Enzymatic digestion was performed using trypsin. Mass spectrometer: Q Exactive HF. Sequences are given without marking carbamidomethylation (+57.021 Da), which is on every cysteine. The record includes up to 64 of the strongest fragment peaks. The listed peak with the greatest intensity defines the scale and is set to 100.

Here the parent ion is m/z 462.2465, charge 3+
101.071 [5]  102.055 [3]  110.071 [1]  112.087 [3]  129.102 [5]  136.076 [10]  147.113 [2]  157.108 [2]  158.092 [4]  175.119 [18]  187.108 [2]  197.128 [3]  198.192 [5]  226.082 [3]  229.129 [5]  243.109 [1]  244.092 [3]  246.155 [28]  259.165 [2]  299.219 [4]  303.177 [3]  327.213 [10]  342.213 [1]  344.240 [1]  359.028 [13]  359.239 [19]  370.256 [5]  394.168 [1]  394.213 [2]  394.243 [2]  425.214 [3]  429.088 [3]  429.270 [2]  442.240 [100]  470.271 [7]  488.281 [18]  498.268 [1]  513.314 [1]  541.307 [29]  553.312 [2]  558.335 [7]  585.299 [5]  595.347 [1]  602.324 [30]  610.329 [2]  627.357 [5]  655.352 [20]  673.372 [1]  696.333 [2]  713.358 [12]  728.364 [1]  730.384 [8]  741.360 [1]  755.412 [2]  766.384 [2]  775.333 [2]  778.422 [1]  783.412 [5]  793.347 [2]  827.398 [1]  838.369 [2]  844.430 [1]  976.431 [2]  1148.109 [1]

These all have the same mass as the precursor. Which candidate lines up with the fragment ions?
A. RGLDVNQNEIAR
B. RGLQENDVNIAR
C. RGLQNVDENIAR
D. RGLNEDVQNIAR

A: RGLDVNQNEIAR.

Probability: 99%
Peak labels: 442.240: b4, 602.324: y5, 541.307: b5, 246.155: y2, 655.352: b6, 359.239: y3, 175.119: y1, 488.281: y4, 713.358: y6-17, 327.213: b3, 730.384: y6, 470.271: y4-18, 627.357: a6, 585.299: y5-17, 783.412: b7, 229.129: y2-17, 101.071: immonium Q, 299.219: a3, 158.092: y1-17, 226.082: int NE-18, 244.092: int NE, 102.055: immonium E, 425.214: b4-17, 112.087: immonium R-17, 766.384: b7-17, 755.412: a7, 157.108: y1-18, 243.109: int NQ, 342.213: y3-17, 827.398: y7-17, 844.430: y7, 513.314: a5